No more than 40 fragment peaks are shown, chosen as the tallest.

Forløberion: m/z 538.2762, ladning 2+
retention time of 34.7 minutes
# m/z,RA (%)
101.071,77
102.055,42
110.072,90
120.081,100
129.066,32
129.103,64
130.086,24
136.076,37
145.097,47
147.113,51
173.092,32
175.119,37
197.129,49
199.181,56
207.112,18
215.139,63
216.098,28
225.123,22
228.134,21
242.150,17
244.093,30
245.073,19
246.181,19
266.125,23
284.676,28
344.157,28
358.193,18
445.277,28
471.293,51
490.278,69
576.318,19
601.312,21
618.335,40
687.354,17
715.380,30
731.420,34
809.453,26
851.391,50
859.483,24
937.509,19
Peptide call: ELEQMAQVK [0.99]
Share of listed intensity explained: 28%
Fragment ions: 147.113 y1; 246.181 y2; 445.277 y4; 576.318 y5; 129.103 y1-H2O; 130.086 y1-NH3; 687.354 y6-NH3; 225.123 b2-H2O; 102.055 a1; 215.139 a2; 101.071 imm(Q)

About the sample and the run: Organism of origin: Drosophila melanogaster. Protease: trypsin. MS2 spectra: HCD, acquired on Q Exactive.